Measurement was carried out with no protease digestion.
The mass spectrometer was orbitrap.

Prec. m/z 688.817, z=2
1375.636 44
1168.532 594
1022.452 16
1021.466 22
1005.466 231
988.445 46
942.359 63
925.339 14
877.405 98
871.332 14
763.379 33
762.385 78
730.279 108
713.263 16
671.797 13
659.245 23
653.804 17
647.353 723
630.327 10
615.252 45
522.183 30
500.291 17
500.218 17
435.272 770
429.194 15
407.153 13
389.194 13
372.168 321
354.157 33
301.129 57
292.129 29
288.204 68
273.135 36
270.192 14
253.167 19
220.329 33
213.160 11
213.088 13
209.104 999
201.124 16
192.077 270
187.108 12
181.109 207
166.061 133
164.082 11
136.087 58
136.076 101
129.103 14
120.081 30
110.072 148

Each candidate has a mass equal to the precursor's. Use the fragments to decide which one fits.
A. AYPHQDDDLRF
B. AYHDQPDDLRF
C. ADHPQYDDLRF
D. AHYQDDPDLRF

Best fit: D
Counting the matched b and y ions gives 2 for A, 6 for B, 2 for C and 11 for D.

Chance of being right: 99%
Annotation: y3 435.272 | y5 647.353 | y6 762.385 | y7 877.405 | y8 1005.466 | y9 1168.532 | b2 209.104 | b3 372.168 | b5 615.252 | b6 730.279 | b8 942.359 | y5-NH3 630.327 | y8-NH3 988.445 | b3-H2O 354.157 | b6-NH3 713.263 | b8-NH3 925.339 | a2 181.109 | internal DP 213.088 | internal LR 270.192 | internal HY-CO 273.135 | internal YQ 292.129 | internal HY 301.129 | internal YQDD 522.183 | imm(H) 110.072 | imm(F) 120.081 | imm(Y) 136.076